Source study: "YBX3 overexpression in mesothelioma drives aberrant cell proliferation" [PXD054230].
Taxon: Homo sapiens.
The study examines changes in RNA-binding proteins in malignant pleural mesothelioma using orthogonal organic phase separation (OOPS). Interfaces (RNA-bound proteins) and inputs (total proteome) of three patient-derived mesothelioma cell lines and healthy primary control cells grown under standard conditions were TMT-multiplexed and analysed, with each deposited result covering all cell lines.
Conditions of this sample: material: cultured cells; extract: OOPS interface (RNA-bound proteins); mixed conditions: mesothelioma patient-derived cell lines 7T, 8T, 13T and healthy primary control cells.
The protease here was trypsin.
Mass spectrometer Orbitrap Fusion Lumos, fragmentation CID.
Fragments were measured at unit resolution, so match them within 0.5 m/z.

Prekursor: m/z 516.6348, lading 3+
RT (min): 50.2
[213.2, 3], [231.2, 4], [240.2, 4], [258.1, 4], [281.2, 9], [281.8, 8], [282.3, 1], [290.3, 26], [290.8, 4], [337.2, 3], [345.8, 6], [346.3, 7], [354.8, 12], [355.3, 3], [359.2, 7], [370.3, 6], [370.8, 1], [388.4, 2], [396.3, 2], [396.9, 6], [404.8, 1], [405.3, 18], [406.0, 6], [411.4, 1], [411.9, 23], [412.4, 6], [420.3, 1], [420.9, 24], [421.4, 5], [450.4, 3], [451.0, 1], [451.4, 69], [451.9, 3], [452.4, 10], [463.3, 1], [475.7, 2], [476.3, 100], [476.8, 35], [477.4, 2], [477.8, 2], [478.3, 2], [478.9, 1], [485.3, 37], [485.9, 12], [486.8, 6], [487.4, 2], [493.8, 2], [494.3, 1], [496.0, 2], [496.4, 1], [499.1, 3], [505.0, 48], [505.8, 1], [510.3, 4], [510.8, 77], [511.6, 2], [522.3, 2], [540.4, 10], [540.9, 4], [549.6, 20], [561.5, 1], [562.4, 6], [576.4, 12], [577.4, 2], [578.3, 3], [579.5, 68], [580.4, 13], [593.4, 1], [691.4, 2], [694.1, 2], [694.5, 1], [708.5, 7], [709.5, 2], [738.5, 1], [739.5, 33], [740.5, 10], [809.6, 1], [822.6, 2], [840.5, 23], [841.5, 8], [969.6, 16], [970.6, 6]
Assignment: (tmtpro)-TVAYTEQK(tmtpro)
Match probability: 99%
PTMs: a TMTpro tag on the N-terminus and a TMTpro tag on K8; Chemical formula: C57[13C]14H116N12[15N]4O21; Monoisotopic mass: 1546.8852 Da; Cleavages seen: 5 of 7; Stretches of unproven order: T1-A3
Marked peaks: 290.3 y2++ | 354.8 y3++ | 370.3 b4++ | 405.3 y4++ | 411.9 b5-H2O++ | 420.9 b5++ | 451.4 y1+ | 476.3 b6-H2O++ | 485.3 b6++ | 510.8 precursor-H2O+++ | 540.4 b7-H2O++ | 549.6 b7++ | 562.4 y2-NH3+ | 576.4 b3+ | 577.4 b3+ M+1 | 579.5 y2+ | 580.4 y2+ M+1 | 708.5 y3+ | 709.5 y3+ M+1 | 739.5 b4+ | 740.5 b4+ M+1 | 809.6 y4+ | 822.6 b5-H2O+ | 840.5 b5+ | 841.5 b5+ M+1 | 969.6 b6+ | 970.6 b6+ M+1